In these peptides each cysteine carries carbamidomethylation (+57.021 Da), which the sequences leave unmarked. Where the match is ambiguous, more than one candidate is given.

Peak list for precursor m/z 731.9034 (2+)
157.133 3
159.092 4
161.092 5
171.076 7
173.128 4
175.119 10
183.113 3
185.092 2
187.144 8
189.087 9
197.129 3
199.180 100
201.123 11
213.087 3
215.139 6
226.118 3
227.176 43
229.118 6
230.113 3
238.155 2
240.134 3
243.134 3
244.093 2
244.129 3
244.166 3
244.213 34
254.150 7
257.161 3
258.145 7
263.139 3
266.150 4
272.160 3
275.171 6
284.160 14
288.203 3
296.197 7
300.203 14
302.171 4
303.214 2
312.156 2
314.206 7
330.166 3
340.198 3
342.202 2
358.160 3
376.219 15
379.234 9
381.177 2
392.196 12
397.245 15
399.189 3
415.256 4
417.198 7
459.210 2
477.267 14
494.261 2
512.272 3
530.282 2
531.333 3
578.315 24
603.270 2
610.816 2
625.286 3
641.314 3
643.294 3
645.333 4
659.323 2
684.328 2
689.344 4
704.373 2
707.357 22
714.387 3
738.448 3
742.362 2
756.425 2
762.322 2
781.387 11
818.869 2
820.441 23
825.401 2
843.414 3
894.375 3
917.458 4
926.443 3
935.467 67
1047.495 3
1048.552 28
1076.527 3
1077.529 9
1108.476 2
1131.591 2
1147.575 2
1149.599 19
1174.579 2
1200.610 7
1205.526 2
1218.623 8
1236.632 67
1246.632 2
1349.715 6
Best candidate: LLSTIDLETTTQK
Confidence in the match: very strong
Mods: none
Formula: C63H111N15O24
Monoisotopic mass: 1461.7926 Da
Matched intensity: 71%
Protein: AP-2 complex subunit alpha (EHI_153240, A0A8U0WPD3)
Protein positions: 260-272
Observed mass: 1461.792 Da
Peak labels: 199.180 a2; 935.467 y8; 1236.632 y11; 227.176 b2; 1048.552 y9; 578.315 y5; 820.441 y7; 707.357 y6; 1149.599 y10; 397.245 b4-H2O; 376.219 y3; 284.160 internal-LST-H2O; 477.267 y4; 201.123 internal-LS; 189.087 internal-ST; 1218.623 y11-H2O; 187.144 internal-TI-CO; 171.076 internal-ST-H2O; 314.206 b3; 296.197 b3-H2O; 258.145 y2-NH3; 417.198 internal-STID; 275.171 y2; 1349.715 y12; 229.118 internal-ID; 215.139 internal-TI; 161.092 internal-ST-CO; 415.256 b4; 689.344 y6-H2O; 917.458 y8-H2O; 302.171 internal-LST; 173.128 internal-LS-CO; 257.161 y2-H2O; 183.113 internal-LS-H2O; 330.166 internal-TID; 230.113 internal-TQ; 358.160 internal-DLE; 197.129 internal-TI-H2O; 243.134 internal-LE; 459.210 internal-DLET; 342.202 internal-IDL; 1131.591 y10-H2O; 312.156 internal-TID-H2O

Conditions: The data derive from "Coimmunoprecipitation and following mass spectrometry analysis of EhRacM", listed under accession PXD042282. The sample under study is from Entamoeba histolytica HM-1:IMSS. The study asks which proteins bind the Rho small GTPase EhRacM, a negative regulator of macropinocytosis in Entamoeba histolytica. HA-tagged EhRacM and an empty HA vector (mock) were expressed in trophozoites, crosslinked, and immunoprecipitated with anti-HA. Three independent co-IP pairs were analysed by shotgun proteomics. Sample conditions: strain: HM-1:IMSS; material: trophozoites; genotype: empty vector (pEhEx-HA mock); treatment: DSP crosslinking; medium: BIS medium; extract: anti-HA co-immunoprecipitation eluate. Cleaved with trypsin. The spectra were recorded on Orbitrap Fusion Lumos.